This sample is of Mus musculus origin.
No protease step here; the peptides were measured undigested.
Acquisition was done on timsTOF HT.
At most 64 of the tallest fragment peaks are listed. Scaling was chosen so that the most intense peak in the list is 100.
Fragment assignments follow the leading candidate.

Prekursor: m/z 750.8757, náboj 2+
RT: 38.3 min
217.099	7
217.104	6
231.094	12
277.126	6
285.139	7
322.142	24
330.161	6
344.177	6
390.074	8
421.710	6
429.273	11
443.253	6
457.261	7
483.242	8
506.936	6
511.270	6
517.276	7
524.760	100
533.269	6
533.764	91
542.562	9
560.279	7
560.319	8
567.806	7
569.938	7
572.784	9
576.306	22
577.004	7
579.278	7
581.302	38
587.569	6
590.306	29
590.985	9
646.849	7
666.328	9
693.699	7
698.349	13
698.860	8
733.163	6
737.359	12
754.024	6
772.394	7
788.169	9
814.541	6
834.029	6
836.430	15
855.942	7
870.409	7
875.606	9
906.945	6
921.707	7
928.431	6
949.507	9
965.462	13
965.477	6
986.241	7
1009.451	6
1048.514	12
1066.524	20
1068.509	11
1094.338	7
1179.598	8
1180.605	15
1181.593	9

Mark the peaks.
{"y3 +ICS": 322.142, "b5": 666.328, "b6 +A": 737.359, "b7 +V": 836.430, "b8 +E": 965.477, "b8^2+": 483.242, "b9 +T": 1066.524, "b9^2+": 533.764, "b10 +L": 1179.598, "b10^2+": 590.306, "b11^2+ +I": 646.849, "b12^2+ +C": 698.349, "b9-H2O": 1048.514, "b9-H2O^2+": 524.760, "b10-H2O^2+": 581.302, "int. IC": 217.099, "int. VETL": 443.253}

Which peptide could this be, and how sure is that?
1. FENKFAVETLICS (almost certain, 99%)

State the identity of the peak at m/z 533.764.
The m/z 533.764 peak is b9^2+, meaning the first 9 residues (FENKFAVET), charge 2+.

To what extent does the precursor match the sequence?
The m/z calculates to 750.8738, so the error is +2.6 ppm.

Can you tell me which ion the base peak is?
The peak at m/z 524.760 is the ion b9-H2O^2+, which here means the first 9 residues (FENKFAVET), charge 2+ after loss of water.